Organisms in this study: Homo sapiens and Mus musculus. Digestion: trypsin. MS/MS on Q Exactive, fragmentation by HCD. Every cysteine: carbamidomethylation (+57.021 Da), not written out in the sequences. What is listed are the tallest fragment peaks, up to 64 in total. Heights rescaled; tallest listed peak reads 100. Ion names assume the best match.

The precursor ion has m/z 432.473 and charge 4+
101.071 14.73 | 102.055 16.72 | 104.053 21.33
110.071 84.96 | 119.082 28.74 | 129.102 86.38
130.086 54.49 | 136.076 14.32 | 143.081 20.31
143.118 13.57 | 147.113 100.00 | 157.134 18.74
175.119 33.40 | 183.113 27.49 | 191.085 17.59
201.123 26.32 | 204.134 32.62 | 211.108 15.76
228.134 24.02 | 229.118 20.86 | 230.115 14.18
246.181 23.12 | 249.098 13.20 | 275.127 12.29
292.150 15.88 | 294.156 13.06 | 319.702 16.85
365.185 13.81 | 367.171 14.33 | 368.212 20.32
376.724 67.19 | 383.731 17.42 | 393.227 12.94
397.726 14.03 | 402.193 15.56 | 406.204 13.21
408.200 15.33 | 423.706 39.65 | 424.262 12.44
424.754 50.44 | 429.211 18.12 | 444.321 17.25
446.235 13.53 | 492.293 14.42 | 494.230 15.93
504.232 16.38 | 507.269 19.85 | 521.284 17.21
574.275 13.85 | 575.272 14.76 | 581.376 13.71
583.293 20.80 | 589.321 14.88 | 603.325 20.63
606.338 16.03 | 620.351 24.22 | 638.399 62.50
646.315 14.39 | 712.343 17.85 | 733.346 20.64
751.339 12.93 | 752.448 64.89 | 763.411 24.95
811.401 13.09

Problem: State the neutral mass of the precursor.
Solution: Neutral mass = 4 × (m/z − 1.00728) = 1725.863 Da.

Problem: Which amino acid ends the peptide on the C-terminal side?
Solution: Lysine, written K.

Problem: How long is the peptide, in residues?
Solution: Residues: 15.

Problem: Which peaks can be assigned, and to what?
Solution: imm. Q at 101.071 | imm. E at 102.055 | imm. H at 110.071 | y1-H2O at 129.102 | y1-NH3 at 130.086 | y1 at 147.113 | y2 at 204.134 | b2 at 230.115 | y5(2+) at 292.150 | b3 at 367.171 | b7(2+) at 402.193 | y7(2+) at 406.204 | y4-NH3 at 429.211 | y4 at 446.235 | b4 at 504.232 | y5 at 583.293 | y11-H2O(2+) at 603.325 | y6 at 712.343 | y7 at 811.401

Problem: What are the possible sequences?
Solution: TQHHVEALVEHQNGK - 99%
Likely also present: LNGHVVVK, charge 2, m/z 433.27; its peaks: b2 at 228.134 | y2 at 246.181 | y4 at 444.321 | b5 at 521.284 | y5 at 581.376 | b6 at 620.351 | y6 at 638.399